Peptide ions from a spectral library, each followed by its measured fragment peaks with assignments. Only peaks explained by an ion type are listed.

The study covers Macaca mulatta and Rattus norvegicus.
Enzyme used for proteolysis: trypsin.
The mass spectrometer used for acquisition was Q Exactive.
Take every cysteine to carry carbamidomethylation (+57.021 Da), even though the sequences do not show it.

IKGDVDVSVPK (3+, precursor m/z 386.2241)
<pre>
1) 84.081(337) <immonium K-17>
2) 86.097(999) <immonium L/I>
3) 88.040(43) <immonium D>
4) 129.102(432) <y1-18>
5) 130.086(59) <y1-17>
6) 147.112(144) <y1>
7) 226.154(85) <y2-18>
8) 244.165(577) <y2>
9) 414.234(43) <b4>
10) 628.326(94) <b6>
</pre>
Assignment confidence: 0.99

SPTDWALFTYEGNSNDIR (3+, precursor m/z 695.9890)
<pre>
1) 159.091(117) <immonium W>
2) 175.119(213) <y1>
3) 237.123(92) <internal TY-28>
4) 265.118(91) <internal TY>
5) 288.203(567) <y2>
6) 293.111(75) <internal YE>
7) 401.167(76) <b4>
8) 517.273(95) <y4>
9) 604.310(83) <y5>
10) 658.286(114) <b6>
11) 718.349(199) <y6>
12) 758.347(292) <y7-17>
13) 771.366(216) <b7>
14) 775.365(999) <y7>
15) 886.403(94) <y8-18>
16) 904.410(562) <y8>
17) 1001.468(101) <b9-18>
18) 1067.473(276) <y9>
</pre>
Assignment confidence: 0.99

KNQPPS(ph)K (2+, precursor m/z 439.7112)
<pre>
1) 70.066(71) <immonium P>
2) 84.045(24) <immonium Q-17>
3) 84.081(999) <immonium K-17>
4) 101.107(59) <a1>
5) 129.102(508) <y1-18>
6) 130.086(26) <y1-17>
7) 147.112(23) <y1>
8) 226.117(72) <b2-17>
9) 431.197(77) <parent-17^2>
10) 508.218(87) <y4>
11) 619.247(26) <y5-17>
12) 636.276(128) <y5>
13) 733.291(53) <y6-17>
14) 750.318(294) <y6>
</pre>
Assignment confidence: 0.98

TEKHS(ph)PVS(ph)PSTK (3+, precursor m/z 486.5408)
<pre>
1) 110.072(246) <immonium H>
2) 129.102(999) <y1-18>
3) 130.086(316) <y1-17>
4) 147.113(376) <y1>
5) 185.091(134) <internal PS>
6) 203.102(397) <a2>
7) 231.098(230) <b2>
8) 248.161(175) <y2>
9) 283.139(216) <b5-98^2>
10) 349.197(145) <y7-98^2>
11) 398.185(246) <y7^2>
12) 414.236(113) <y4-18>
13) 432.245(568) <y4>
14) 453.880(299) <parent-98^3>
15) 478.242(144) <b4-18>
16) 565.273(410) <b5-98>
17) 600.334(188) <y6-98>
18) 697.388(245) <y7-98>
</pre>
Assignment confidence: 0.85
Alternatives: T(ph)EKHSPVS(ph)PSTK (prob. 0.10)

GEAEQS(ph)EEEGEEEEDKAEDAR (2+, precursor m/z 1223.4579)
<pre>
1) 175.118(152) <y1>
2) 187.071(83) <b2>
3) 201.086(76) <internal EA>
4) 246.155(999) <y2>
5) 258.108(116) <b3>
6) 361.182(161) <y3>
7) 387.149(85) <b4>
8) 490.224(155) <y4>
9) 561.260(278) <y5>
10) 689.356(309) <y6>
11) 713.270(62) <b7-98>
12) 804.382(142) <y7>
13) 842.313(87) <b8-98>
14) 933.423(125) <y8>
15) 971.351(97) <b9-98>
16) 1062.466(149) <y9>
17) 1081.437(72) <y19-98^2>
18) 1081.936(109) <y19-98^2+i>
19) 1174.463(778) <parent-98^2>
20) 1191.510(170) <y10>
21) 1377.574(369) <y12>
22) 1488.609(62) <y13-18>
23) 1506.617(178) <y13>
24) 1635.653(135) <y14>
25) 1659.574(56) <b15-98>
26) 1764.691(75) <y15>
27) 1833.705(79) <y16-98>
28) 2102.782(176) <b19-98>
</pre>
Assignment confidence: 0.99